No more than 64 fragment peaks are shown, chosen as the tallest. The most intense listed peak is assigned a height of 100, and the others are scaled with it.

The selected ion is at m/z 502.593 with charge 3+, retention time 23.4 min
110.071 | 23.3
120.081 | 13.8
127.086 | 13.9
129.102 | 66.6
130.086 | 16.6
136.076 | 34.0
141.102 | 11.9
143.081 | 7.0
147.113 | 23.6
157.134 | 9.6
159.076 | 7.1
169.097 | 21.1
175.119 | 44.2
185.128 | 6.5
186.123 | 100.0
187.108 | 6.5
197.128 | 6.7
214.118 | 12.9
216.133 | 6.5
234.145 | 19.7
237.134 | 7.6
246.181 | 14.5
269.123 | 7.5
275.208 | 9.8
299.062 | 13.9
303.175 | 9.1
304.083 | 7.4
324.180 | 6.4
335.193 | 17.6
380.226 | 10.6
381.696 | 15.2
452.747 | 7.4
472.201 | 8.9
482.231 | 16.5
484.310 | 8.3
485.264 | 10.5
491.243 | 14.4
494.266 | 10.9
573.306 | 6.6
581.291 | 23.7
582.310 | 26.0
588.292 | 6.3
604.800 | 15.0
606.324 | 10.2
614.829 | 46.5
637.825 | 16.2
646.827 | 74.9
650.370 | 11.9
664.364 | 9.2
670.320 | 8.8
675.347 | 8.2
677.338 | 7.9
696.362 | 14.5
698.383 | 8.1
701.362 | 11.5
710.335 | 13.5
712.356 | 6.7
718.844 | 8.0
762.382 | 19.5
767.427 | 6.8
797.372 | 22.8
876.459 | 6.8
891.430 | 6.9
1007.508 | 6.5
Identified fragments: y1 147.113; y2 234.145; y3 335.193; y4 482.231; y5 581.291; y6 710.335; y7 797.372; y9 1007.508; y10++ 582.310; y11++ 646.827; y12++ 696.362; b2 214.118; y1-H2O 129.102; y1-NH3 130.086; y2-H2O 216.133; y10-H2O++ 573.306; y11-CH4SO++ 614.829; y11-H2O++ 637.825; y12-CH4SO++ 664.364; a2 186.123
Peptide candidates: {"NVERPISEVM(+15.99)TSK": "99%"}
Modifications: oxidation on M10 | Chemical formula: C62H108N18O23S | Share of listed intensity explained: 51% | Cleavages seen: 11 of 12 | Neutral mass: 1504.757 Da

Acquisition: Taxonomy: Maribacter sp. MAR_2009_72. Experimental condition: strain: MAR_2009_72 (DSM 29384); material: cells; medium: HaHa_100V with 0.3 g/L casamino acids; treatment: galactose; dose: 2 g/L; time: harvest at OD600 0.25. Enzymatic digestion was performed using trypsin. The instrument in this experiment was Q Exactive HF; ions were fragmented by HCD.